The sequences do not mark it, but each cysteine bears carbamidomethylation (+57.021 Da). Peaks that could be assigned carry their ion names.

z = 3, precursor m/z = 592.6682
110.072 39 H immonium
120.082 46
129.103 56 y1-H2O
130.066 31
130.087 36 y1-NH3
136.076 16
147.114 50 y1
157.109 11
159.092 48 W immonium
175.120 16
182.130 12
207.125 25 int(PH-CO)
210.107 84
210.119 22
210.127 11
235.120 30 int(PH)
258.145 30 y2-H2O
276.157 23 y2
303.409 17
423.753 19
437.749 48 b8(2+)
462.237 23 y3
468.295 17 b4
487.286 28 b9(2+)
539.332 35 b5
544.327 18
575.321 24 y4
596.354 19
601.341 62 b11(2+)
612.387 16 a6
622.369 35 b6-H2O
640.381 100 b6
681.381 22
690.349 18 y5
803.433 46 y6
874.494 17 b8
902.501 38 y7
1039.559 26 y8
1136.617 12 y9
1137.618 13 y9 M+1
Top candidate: RTPLATPHVLDIWEK
Confidence in the match: 99%
Mods: none; Molecular formula: C82H130N22O22; Calculated mass: 1774.9730 Da; Error: +5.5 ppm; Explained intensity: 72%; Backbone bonds with an ion: 11 of 14; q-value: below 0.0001; Neutral mass: 1774.983 Da; Order not fixed by the main ion series: R1-L4

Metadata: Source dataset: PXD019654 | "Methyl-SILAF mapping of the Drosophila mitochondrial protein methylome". Organism: Drosophila melanogaster. The protein sample was treated with trypsin for digestion. Fragmentation = HCD.